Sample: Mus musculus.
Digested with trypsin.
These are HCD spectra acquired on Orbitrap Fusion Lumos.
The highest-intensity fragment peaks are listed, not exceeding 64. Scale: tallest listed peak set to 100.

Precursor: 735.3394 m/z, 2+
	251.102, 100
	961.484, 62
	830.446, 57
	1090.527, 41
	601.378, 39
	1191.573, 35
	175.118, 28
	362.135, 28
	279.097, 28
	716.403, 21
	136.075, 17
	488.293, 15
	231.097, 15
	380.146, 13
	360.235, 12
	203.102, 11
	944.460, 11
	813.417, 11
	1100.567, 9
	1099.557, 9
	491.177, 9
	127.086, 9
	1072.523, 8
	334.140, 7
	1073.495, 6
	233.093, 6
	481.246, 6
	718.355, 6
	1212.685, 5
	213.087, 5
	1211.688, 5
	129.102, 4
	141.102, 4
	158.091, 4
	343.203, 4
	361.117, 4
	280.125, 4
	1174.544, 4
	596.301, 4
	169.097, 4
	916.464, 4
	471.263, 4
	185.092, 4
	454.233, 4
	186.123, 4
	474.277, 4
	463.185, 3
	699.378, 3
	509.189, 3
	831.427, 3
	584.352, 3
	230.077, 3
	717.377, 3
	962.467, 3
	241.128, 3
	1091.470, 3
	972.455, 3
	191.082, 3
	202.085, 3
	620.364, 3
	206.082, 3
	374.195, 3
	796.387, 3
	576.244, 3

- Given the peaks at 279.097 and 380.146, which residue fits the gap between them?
  A gap of 101.049 fits threonine (T), residue mass 101.048.

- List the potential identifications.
  DYTEMNDLQK(cam)R - highly likely

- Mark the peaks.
  175.118 [y1]; 360.235 [y2]; 488.293 [y3]; 601.378 [y4]; 716.403 [y5]; 830.446 [y6]; 961.484 [y7]; 481.246 [y7(2+)]; 1090.527 [y8]; 1191.573 [y9]; 279.097 [b2]; 380.146 [b3]; 509.189 [b4]; 158.091 [y1-NH3]; 471.263 [y3-NH3]; 584.352 [y4-NH3]; 699.378 [y5-NH3]; 813.417 [y6-NH3]; 944.460 [y7-NH3]; 1072.523 [y8-H2O]; 1073.495 [y8-NH3]; 1174.544 [y9-NH3]; 362.135 [b3-H2O]; 491.177 [b4-H2O]; 251.102 [a2]; 203.102 [internal-TE-CO]; 213.087 [internal-TE-H2O]; 230.077 [internal-ND]; 231.097 [internal-TE]; 361.117 [internal-MND]; 136.075 [imm(Y)]

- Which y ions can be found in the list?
  y1, y2, y3, y4, y5, y6, y7, y8 and y9.

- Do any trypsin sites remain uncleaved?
  Count: 0.